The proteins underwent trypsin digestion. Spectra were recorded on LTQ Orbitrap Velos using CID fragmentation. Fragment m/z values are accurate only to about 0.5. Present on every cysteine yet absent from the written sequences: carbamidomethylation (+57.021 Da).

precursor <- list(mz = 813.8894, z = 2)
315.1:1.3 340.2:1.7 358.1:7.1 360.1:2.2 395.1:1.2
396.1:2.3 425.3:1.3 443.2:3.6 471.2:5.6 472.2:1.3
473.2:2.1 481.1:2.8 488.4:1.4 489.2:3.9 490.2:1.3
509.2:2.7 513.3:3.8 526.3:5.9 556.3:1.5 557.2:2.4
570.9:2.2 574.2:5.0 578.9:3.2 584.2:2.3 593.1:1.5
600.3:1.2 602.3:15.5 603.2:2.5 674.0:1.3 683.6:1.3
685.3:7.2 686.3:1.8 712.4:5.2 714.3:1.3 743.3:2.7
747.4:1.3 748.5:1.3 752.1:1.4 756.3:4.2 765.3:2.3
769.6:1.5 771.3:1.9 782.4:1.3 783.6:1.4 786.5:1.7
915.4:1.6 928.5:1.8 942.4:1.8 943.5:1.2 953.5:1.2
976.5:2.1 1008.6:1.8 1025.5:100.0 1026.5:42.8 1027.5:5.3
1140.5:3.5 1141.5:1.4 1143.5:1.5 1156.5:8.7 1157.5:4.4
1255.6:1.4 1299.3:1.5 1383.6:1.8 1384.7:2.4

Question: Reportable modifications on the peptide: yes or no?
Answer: No reportable modification.

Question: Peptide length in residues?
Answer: 14 amino acid residues.

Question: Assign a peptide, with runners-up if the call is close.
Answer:
1. LEDLMPENPSEQPK | high, 99%

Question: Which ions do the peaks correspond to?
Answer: y9 at 1025.5, y9 isotope at 1026.5, b5 at 602.3, y10 at 1156.5, y6 at 685.3, b3 at 358.1, b4 at 471.2, a5 at 574.2, y10 isotope at 1157.5, y9++ at 513.3, a4 at 443.2, y10++ at 578.9, b5 isotope at 603.2, y12 at 1384.7, b5-H2O at 584.2, y6 isotope at 686.3, b12 at 1383.6, b4 isotope at 472.2

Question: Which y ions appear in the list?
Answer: y6, y9, y10 and y12.

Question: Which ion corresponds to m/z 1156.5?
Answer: The annotation at m/z 1156.5 is y10, which stands for the last 10 residues (MPENPSEQPK), charge 1+.